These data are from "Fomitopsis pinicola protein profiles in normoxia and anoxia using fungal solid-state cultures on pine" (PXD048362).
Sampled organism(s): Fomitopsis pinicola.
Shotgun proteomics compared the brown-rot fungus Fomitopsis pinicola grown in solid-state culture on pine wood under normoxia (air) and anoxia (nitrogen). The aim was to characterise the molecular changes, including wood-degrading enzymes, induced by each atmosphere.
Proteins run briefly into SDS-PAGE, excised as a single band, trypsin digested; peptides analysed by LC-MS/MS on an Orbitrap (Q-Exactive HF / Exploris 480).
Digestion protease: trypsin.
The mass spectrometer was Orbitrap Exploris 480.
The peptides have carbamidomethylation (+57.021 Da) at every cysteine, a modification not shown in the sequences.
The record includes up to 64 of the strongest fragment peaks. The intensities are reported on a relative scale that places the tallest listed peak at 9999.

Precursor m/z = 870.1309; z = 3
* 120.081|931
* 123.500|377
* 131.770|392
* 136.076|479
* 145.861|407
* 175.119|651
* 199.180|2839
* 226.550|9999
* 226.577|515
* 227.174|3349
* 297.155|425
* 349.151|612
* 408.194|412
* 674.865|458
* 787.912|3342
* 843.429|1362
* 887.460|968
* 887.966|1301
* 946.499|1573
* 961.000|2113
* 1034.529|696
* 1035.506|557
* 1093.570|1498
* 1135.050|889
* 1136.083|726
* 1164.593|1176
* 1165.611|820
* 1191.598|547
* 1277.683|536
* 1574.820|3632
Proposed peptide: ILLSNFFAQPEALAFGKTEEQVR
Confidence: 0.99
Mods: none | Molecular formula: C120H186N30O35 | Monoisotopic mass: 2607.3697 Da | Explained intensity: 66% | Bond coverage: 12 of 22 | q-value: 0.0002 | Order taken from the database: S4-N5, A8-Q9, P10-E11, G16-V22
Peak identities: 120.08 [imm F]; 175.12 [y1]; 199.18 [a2]; 227.17 [b2]; 297.16 [AQP internal]; 349.15 [SNF internal]; 674.87 [y12++]; 787.91 [y14++]; 843.43 [y15-NH3++]; 887.46 [y16++]; 887.97 [y16++ isotope]; 946.50 [y8]; 961.00 [y17++]; 1034.53 [y18++]; 1093.57 [y9]; 1135.05 [y20++]; 1164.59 [y10]; 1191.60 [y21++]; 1277.68 [y11]; 1574.82 [y14]